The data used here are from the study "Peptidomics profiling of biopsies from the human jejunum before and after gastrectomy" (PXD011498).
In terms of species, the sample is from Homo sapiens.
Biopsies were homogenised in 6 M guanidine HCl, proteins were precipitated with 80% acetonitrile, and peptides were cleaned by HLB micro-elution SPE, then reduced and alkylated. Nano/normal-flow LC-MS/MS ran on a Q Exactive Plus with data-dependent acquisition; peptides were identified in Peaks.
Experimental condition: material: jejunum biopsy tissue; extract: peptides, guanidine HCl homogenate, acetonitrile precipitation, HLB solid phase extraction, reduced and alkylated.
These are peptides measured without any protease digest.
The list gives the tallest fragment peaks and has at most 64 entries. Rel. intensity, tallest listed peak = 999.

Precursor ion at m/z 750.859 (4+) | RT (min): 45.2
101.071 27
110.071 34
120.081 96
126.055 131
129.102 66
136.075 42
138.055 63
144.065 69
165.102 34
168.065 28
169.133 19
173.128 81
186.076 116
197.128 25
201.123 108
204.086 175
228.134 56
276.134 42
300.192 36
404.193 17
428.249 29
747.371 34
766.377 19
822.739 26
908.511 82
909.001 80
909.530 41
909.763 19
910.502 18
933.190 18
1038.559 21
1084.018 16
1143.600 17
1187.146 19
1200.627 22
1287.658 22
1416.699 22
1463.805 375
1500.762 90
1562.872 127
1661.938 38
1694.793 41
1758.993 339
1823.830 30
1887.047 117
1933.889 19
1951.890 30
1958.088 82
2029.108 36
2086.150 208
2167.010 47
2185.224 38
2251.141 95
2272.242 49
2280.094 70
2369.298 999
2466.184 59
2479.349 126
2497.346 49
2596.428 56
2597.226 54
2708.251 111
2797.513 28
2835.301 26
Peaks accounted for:
mz,ion
747.371,y(5)
1143.600,y(9)
1200.627,y(10) +G
1287.658,y(11) +S
1416.699,y(12) +E
766.377,y(13)(2+) +D
1694.793,y(14) +Y
1823.830,y(15) +E
1951.890,y(16) +Q
2167.010,y(18) +SK
1084.018,y(18)(2+)
2280.094,y(19) +I
2466.184,y(20) +W
822.739,y(20)(3+)
2597.226,y(21) +M
276.134,b(2) +FQ
404.193,b(3) +Q
2835.301,b(23)
1933.889,y(16)-H2O
2708.251,y(22)-NH3
101.071,immonium Q
110.071,immonium H
120.081,immonium F
136.075,immonium Y
Ranking:
1. FQQMWISKQEYDESGPSIVHRKC[+57.0215]F, 0.99
Mods: carbamidomethylation on C23 | Theoretical neutral mass: 2999.4058 Da | Share of listed intensity explained: 18% | Cleavages seen: 15 of 23 | Order not shown by the fragments: F1-Q2, S7-K8, P16-V19, H20-C23